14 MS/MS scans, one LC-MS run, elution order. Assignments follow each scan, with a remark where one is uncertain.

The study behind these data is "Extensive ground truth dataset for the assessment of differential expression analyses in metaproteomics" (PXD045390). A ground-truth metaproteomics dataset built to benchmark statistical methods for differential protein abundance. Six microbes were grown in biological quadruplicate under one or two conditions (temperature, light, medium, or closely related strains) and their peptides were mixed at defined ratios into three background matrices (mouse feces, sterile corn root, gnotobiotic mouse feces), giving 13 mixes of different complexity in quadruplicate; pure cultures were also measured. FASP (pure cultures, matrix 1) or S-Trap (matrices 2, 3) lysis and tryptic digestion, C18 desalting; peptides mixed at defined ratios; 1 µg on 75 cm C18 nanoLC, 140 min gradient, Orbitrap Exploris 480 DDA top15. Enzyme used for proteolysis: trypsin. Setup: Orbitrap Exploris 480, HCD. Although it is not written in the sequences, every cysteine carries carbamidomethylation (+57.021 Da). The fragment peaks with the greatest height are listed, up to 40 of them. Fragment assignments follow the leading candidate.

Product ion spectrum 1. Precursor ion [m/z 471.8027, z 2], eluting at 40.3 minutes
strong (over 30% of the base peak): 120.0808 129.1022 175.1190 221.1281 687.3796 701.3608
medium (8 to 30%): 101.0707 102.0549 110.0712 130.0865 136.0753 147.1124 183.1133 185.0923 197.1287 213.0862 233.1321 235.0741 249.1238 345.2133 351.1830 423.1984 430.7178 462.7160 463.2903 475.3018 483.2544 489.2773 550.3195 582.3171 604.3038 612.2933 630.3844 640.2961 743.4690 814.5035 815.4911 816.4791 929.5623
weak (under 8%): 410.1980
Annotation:
y1 +K 147.1124
y3 +PT 345.2133
y6 +ALT 630.3844
y7 +I 743.4690
y8 +A 814.5035
y1-H2O 129.1022
y1-NH3 130.0865
b2-NH3 183.1133
precursor-NH3++ 463.2903
Candidate: KAIALTPTK (almost certain)
Elemental formula: C43H79N11O12
Monoisotopic mass: 941.5910 Da
Explained intensity: 27%
Precursor neutral mass: 941.591 Da
Stretches of unproven order: A4-T6, P7-T8

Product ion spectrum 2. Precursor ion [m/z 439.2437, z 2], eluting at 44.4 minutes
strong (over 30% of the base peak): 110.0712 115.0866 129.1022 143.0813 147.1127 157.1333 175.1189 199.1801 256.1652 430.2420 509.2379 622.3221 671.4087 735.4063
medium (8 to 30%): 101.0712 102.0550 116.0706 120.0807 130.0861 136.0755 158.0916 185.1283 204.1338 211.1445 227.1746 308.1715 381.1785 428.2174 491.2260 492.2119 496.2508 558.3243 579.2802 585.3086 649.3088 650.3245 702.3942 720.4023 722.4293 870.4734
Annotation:
y1 +K 147.1127
y3 +M[Oxidation]S 381.1785
y4 +Q 509.2379
y5 +L 622.3221
y6 +L 735.4063
b2 +AA 143.0813
b3 +L 256.1652
y1-H2O 129.1022
y1-NH3 130.0861
y4-H2O 491.2260
y4-NH3 492.2119
y5-CH4SO 558.3243
y6-CH4SO 671.4087
a2 115.0866
precursor-H2O++ 430.2420
AL-CO internal 157.1333
AL internal 185.1283
LL-CO internal 199.1801
LL internal 227.1746
imm(Q) 101.0712
Candidate: AALLQM[Oxidation]SK (almost certain)
Elemental formula: C37H68N10O12S
Monoisotopic mass: 876.4739 Da
Explained intensity: 63%
Precursor neutral mass: 876.473 Da
Stretches of unproven order: M6-S7

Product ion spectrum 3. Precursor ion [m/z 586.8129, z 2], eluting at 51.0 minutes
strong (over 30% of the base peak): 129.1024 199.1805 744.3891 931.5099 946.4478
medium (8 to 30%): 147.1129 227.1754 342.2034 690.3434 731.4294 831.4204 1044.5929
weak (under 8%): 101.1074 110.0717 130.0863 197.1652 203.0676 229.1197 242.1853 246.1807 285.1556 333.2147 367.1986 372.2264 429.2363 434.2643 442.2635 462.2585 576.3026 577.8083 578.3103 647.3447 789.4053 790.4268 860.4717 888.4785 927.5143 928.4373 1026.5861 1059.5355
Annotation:
y1 +K 147.1129
y2 +V 246.1807
y4 +SE 462.2585
y5 +N 576.3026
y6 +A 647.3447
y7 +P 744.3891
y8 +S 831.4204
y9 +D 946.4478
y10 +I 1059.5355
b2 +LI 227.1754
b3 +D 342.2034
b4 +S 429.2363
y1-H2O 129.1024
y1-NH3 130.0863
y9-H2O 928.4373
a2 199.1805
precursor-H2O++ 577.8083
DS internal 203.0676
ID internal 229.1197
imm(K) 101.1074
Candidate: LIDSPANSEVK (almost certain)
Elemental formula: C50H85N13O19
Monoisotopic mass: 1171.6085 Da
Explained intensity: 72%
Precursor neutral mass: 1171.611 Da
Stretches of unproven order: S8-E9
Likely interfering peptide: KLAEPSLTSVK (2+), giving b2 242.1853, y3 333.2147, y4 434.2643, b4 442.2635, y7 731.4294, y8 860.4717, b9 927.5143, y9 931.5099, b10 1026.5861, y10 1044.5929

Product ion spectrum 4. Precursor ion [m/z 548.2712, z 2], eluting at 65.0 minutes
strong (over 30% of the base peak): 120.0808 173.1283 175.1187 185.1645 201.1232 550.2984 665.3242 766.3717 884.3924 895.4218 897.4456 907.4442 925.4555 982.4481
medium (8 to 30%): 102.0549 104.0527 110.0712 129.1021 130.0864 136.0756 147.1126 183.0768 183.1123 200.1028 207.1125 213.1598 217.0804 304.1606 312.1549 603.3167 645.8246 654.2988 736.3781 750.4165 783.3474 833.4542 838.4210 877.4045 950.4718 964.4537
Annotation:
y1 +R 175.1187
y2 +E 304.1606
y4 +FV 550.2984
y5 +D 665.3242
y6 +T 766.3717
y7 +E 895.4218
y8 +S 982.4481
b2 +LS 201.1232
y7-H2O 877.4045
b2-H2O 183.1123
b3-H2O 312.1549
a2 173.1283
SE internal 217.0804
imm(E) 102.0549
imm(F) 120.0808
Candidate: LSETDFVER (almost certain)
Elemental formula: C47H74N12O18
Monoisotopic mass: 1094.5244 Da
Explained intensity: 54%
Precursor neutral mass: 1094.528 Da
Stretches of unproven order: F6-V7

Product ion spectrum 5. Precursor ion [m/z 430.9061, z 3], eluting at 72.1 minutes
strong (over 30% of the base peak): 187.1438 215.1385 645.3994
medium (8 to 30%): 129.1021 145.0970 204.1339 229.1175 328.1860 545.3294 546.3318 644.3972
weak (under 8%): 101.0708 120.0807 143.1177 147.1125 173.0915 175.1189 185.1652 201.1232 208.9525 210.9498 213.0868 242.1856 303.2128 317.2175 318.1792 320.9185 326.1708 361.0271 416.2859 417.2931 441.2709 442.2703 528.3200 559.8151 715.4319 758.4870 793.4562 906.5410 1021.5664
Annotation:
y1 +R 175.1189
y2 +K 303.2128
y6 793.4562
y7 +I 906.5410
y8 +D 1021.5664
y9++ +P 559.8151
b2 +TA 173.0915
a2 145.0970
imm(F) 120.0807
Candidate: TAPDIFTLEKR (highly likely)
Elemental formula: C58H95N15O18
Monoisotopic mass: 1289.6980 Da
Explained intensity: 12%
Precursor neutral mass: 1289.696 Da
Stretches of unproven order: T1-A2, F6-E9
Likely interfering peptide: TLVEVLKG (2+), giving y2 204.1339, b2 215.1385, y3 317.2175, y4 416.2859, y5 545.3294, y6 644.3972

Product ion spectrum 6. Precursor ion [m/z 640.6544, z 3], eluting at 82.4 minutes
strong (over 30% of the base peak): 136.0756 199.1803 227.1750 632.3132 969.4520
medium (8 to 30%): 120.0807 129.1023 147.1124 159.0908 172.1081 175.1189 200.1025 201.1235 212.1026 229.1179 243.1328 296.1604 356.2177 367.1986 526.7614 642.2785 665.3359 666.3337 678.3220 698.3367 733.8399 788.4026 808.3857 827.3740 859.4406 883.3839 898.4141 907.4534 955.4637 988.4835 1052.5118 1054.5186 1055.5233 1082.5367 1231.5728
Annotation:
y1 +R 175.1189
y6 788.4026
y7 +A 859.4406
y8 +E 988.4835
y10 +DQ 1231.5728
b2 +IL 227.1750
b3 +E 356.2177
a2 199.1803
imm(Y) 136.0756
Candidate: ILEVYADQEAYEAHLR (highly likely)
Elemental formula: C86H130N22O28
Monoisotopic mass: 1918.9425 Da
Explained intensity: 34%
Precursor neutral mass: 1918.941 Da
Stretches of unproven order: V4-A6, D7-Q8, Y11-L15

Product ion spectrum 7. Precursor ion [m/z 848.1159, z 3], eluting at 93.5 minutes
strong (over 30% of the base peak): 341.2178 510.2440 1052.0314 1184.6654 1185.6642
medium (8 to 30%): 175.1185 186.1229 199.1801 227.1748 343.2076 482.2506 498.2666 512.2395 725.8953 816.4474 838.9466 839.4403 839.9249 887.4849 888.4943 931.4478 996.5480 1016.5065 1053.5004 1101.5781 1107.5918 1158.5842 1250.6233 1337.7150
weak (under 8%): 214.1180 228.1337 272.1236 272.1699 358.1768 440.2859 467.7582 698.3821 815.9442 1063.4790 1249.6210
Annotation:
y4 512.2395
y9 1053.5004
y16++ 931.4478
y18++ +GI 1016.5065
y19++ +A 1052.0314
y20++ +V 1101.5781
y21++ +N 1158.5842
b2 +IL 227.1748
b3 +N 341.2178
b4 +V 440.2859
a2 199.1801
VAG internal 228.1337
Candidate: ILNVAGIVRPQDVNADNQISYDK (highly likely)
Elemental formula: C110H180N32O37
Monoisotopic mass: 2541.3187 Da
Explained intensity: 31%
Precursor neutral mass: 2541.326 Da
Stretches of unproven order: G6-I7, V8-N14, A15-I19, S20-K23

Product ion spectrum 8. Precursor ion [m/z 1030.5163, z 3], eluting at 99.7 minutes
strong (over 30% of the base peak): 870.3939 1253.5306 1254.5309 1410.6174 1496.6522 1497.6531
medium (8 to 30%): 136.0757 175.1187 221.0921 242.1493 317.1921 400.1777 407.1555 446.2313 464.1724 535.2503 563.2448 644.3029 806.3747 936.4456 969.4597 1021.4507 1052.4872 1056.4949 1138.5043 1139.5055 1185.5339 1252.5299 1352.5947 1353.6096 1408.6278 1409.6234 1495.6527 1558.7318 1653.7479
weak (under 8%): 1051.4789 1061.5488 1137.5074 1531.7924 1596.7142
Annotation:
y1 +R 175.1187
y6 644.3029
y8 +PE 870.3939
y9 +V 969.4597
y10 +S 1056.4949
y11 +E 1185.5339
y14 +PYL 1558.7318
b2 +LQ 242.1493
b13 1531.7924
imm(Y) 136.0757
Candidate: LQLEKEFGDKIETPYLESVPEGPDAER (highly likely)
Elemental formula: C137H213N33O48
Monoisotopic mass: 3088.5241 Da
Explained intensity: 26%
Precursor neutral mass: 3088.527 Da
Stretches of unproven order: L1-Q2, L3-T13, P14-L16, P20-E21, G22-E26
Likely interfering peptide: YGADGVSGVDSDMNMLEAAR (2+), giving b2 221.0921, y3 317.1921, b4 407.1555, y4 446.2313, b6 563.2448, y10 1137.5074, y11 1252.5299, y14 1495.6527

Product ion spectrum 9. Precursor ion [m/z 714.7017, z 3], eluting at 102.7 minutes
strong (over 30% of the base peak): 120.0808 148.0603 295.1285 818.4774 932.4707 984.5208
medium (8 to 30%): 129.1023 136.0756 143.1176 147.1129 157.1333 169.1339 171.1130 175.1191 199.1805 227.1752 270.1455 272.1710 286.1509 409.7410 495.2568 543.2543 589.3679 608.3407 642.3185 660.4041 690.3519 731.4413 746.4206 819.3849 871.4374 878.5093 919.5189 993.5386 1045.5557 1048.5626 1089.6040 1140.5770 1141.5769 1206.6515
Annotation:
y1 +E 148.0603
y2 +F 295.1285
y5 +TIV 608.3407
b2 +VW 286.1509
b4 +EQ 543.2543
b5 +V 642.3185
APT internal 270.1455
imm(F) 120.0808
Candidate: VWEQVAGQSQRPAPTIVFE (highly likely)
Elemental formula: C97H148N26O29
Monoisotopic mass: 2141.0906 Da
Explained intensity: 33%
Precursor neutral mass: 2141.083 Da
Stretches of unproven order: V1-W2, E3-Q4, A6-P14, T15-V17
Likely interfering peptide: STVM[Oxidation]DFAASTLLR (2+), giving y1 175.1191, y5 589.3679, y6 660.4041, y7 731.4413, y8 878.5093, y9 993.5386

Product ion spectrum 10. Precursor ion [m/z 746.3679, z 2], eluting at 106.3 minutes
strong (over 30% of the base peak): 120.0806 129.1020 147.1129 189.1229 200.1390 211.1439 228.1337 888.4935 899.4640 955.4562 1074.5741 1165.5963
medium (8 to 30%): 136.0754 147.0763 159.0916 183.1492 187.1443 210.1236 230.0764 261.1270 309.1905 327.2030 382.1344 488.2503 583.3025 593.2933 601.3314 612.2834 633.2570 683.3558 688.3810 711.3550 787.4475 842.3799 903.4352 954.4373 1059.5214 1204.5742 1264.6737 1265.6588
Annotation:
y1 +K 147.1129
y5 688.3810
y6 +V 787.4475
y7 +T 888.4935
y8 +W 1074.5741
y1-H2O 129.1020
a2 147.0763
imm(W) 159.0916
Candidate: SSDGAWTVNQWLK (highly likely)
Elemental formula: C67H98N18O21
Monoisotopic mass: 1490.7154 Da
Explained intensity: 23%
Precursor neutral mass: 1490.721 Da
Stretches of unproven order: S1-A5, N9-L12
Likely interfering peptide: QVVPLIGQDFYGR (2+), giving b2 228.1337, b3 327.2030, y7 842.3799, y10 1165.5963, y11 1264.6737

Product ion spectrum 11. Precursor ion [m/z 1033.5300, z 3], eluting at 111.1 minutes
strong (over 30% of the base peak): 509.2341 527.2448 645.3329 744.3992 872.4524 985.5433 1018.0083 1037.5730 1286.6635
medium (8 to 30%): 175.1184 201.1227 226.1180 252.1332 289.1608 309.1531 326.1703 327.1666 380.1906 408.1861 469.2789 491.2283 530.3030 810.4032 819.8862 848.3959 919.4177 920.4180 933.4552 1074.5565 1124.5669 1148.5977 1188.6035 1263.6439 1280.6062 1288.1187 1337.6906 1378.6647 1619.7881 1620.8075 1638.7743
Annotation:
y1 +R 175.1184
y15 1619.7881
y15++ 810.4032
y20++ 1018.0083
y21++ +L 1074.5565
y23++ +EV 1188.6035
y25++ +PV 1286.6635
b6 527.2448
b5-H2O 408.1861
b6-H2O 509.2341
AGP internal 226.1180
TPQ-H2O internal 309.1531
PVE internal 326.1703
TPQ internal 327.1666
Candidate: EAGPATPVEVLGLSGTPQAGDKFAVVESESR (about even)
Precursor neutral mass: 3097.568 Da
Likely interfering peptide: DIGSGPYDDYLQVDAAVNR (2+), giving y2 289.1608, y5 530.3030, y6 645.3329, y7 744.3992, y8 872.4524, y9 985.5433, y10 1148.5977, y12 1378.6647, y14 1638.7743

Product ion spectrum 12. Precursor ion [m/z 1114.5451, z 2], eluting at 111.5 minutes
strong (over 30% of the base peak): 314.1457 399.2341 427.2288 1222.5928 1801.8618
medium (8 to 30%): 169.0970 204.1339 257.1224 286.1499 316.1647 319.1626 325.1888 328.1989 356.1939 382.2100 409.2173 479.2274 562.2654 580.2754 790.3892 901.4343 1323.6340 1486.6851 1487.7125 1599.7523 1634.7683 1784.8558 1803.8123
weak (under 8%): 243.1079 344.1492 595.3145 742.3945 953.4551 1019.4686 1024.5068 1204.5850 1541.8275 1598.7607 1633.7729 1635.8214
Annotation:
y2 +GK 204.1339
y3 +D 319.1626
y8 790.3892
y9 +Y 953.4551
y10 +A 1024.5068
y12 +PT 1222.5928
y13 +T 1323.6340
y14 +Y 1486.6851
y15 +F 1633.7729
y17 +PA 1801.8618
y17++ 901.4343
b4 257.1224
b5 +G 314.1457
b6 +I 427.2288
b8 +PA 595.3145
b9 +F 742.3945
b13 1204.5850
y17-NH3 1784.8558
b6-H2O 409.2173
a5 286.1499
a6 399.2341
PA internal 169.0970
GGAG internal 243.1079
PAF internal 316.1647
PAFY internal 479.2274
PAFYT internal 580.2754
y15 iso1 1634.7683
Candidate: AGGAGIPAFYTPTAYGTELADGK (almost certain)
Elemental formula: C101H150N24O33
Monoisotopic mass: 2227.0797 Da
Explained intensity: 79%
Precursor neutral mass: 2227.076 Da
Stretches of unproven order: A1-A4, P7-A8, P12-T13, G16-A20, G22-K23

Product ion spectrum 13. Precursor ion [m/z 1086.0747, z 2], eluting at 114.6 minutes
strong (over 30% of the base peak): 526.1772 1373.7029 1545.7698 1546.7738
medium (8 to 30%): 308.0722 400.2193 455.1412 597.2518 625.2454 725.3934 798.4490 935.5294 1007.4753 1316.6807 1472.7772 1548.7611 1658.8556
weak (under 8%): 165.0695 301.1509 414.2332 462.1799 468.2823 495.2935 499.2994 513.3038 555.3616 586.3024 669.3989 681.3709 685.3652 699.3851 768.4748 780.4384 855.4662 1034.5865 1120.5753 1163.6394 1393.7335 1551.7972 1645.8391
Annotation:
y9 1007.4753
y10 +L 1120.5753
y12 +PV 1316.6807
y13 +G 1373.7029
y14 +V 1472.7772
y15 +W 1658.8556
b5 414.2332
b6 +V 513.3038
b7 +W 699.3851
b8 +V 798.4490
b9 +G 855.4662
b6-H2O 495.2935
b7-H2O 681.3709
b8-H2O 780.4384
AGTA internal 301.1509
Candidate: IAGTAVWVGPVLPQYAEANSK (highly likely)
Elemental formula: C100H155N25O29
Monoisotopic mass: 2170.1423 Da
Explained intensity: 30%
Precursor neutral mass: 2170.135 Da
Stretches of unproven order: I1-A5, P10-V11, P13-K21
Likely interfering peptide: M[Oxidation]CFAVPCEEYVVNPVLAR (2+), giving b2 308.0722, b3 455.1412, b4 526.1772, y5 555.3616, b5 625.2454, y6 669.3989, y7 768.4748, y13 1545.7698

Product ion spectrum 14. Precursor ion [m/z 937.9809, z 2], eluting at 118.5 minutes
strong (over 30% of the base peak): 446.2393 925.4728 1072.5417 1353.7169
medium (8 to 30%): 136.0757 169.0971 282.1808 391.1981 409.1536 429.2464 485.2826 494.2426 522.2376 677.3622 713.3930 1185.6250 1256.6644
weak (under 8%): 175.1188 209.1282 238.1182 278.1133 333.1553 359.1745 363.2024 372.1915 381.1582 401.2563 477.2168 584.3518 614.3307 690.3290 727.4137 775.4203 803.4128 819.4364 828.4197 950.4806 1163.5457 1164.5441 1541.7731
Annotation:
y1 +R 175.1188
y5 485.2826
y6 +V 584.3518
y7 +E 713.3930
y8 +D 828.4197
y9 +P 925.4728
y10 +F 1072.5417
y11 +L 1185.6250
y12 +A 1256.6644
y13 +P 1353.7169
y13++ 677.3622
y15 +GM 1541.7731
b4 391.1981
b5 +M 522.2376
b7 +PA 690.3290
b8 +L 803.4128
b9 +F 950.4806
a4 363.2024
a5 494.2426
a8 775.4203
PA internal 169.0971
GYG internal 278.1133
PAL internal 282.1808
GYGM internal 409.1536
PALF internal 429.2464
imm(Y) 136.0757
Candidate: LGYGMPALFPDEVPGGVR (almost certain)
Elemental formula: C86H131N21O24S
Monoisotopic mass: 1873.9397 Da
Explained intensity: 83%
Precursor neutral mass: 1873.947 Da
Stretches of unproven order: L1-Y3, P14-V17